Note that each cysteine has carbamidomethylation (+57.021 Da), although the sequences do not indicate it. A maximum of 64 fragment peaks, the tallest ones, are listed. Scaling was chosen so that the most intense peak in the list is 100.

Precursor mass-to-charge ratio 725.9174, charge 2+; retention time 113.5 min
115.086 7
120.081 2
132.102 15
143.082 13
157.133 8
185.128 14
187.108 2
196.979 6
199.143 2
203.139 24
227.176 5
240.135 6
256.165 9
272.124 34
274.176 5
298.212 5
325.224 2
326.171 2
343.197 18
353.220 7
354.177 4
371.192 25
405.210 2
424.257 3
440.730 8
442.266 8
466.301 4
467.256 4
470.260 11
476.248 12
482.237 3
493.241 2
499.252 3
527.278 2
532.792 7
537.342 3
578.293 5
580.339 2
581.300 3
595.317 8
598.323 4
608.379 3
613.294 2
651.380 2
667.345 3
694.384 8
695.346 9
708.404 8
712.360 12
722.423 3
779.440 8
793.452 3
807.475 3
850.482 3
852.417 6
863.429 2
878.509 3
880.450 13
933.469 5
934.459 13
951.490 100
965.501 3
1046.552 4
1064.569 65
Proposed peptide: VGDVVGANPAAILAAL
Chance of being right: 0.99
Molecular formula: C65H111N17O20
Theoretical neutral mass: 1449.8191 Da
Mass error: +0.8 ppm
Bonds covered: 12 of 15
Organism: Sordaria macrospora
Cleavage: one end was not made by the enzyme
Order not shown by the fragments: V1-D3, P9-A10
Fragment matches:
115.086 7 int. AA-CO
120.081 2 unassigned
132.102 15 y1
143.082 13 int. AA
157.133 8 unassigned
185.128 14 y2-H2O
187.108 2 unassigned
196.979 6 unassigned
199.143 2 int. VV
203.139 24 y2
227.176 5 int. IL
240.135 6 int. PAA
256.165 9 y3-H2O
272.124 34 b3
274.176 5 y3
298.212 5 int. AIL
325.224 2 unassigned
326.171 2 unassigned
343.197 18 a4
353.220 7 int. PAAI
354.177 4 int. ANPA
371.192 25 b4
405.210 2 unassigned
424.257 3 unassigned
440.730 8 unassigned
442.266 8 a5
466.301 4 int. PAAIL
467.256 4 unassigned
470.260 11 b5
476.248 12 unassigned
482.237 3 unassigned
493.241 2 unassigned
499.252 3 unassigned
527.278 2 b6
532.792 7 unassigned
537.342 3 int. PAAILA
578.293 5 unassigned
580.339 2 unassigned
581.300 3 unassigned
595.317 8 unassigned
598.323 4 b7
608.379 3 unassigned
613.294 2 unassigned
651.380 2 unassigned
667.345 3 unassigned
694.384 8 unassigned
695.346 9 unassigned
708.404 8 unassigned
712.360 12 b8
722.423 3 unassigned
779.440 8 unassigned
793.452 3 unassigned
807.475 3 unassigned
850.482 3 unassigned
852.417 6 unassigned
863.429 2 b10-NH3
878.509 3 unassigned
880.450 13 b10
933.469 5 b11-H2O
934.459 13 b11-NH3
951.490 100 b11
965.501 3 unassigned
1046.552 4 b12-H2O
1064.569 65 b12

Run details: The sample material stems from Sordaria macrospora. Recorded for this sample: strain: R19027 (wild type); genotype: wild type; genome: PRJNA391581; material: mycelium; time: 7 days; medium: BMM liquid medium; method: trypsin digestion, pH 8. Proteolysis was carried out with trypsin.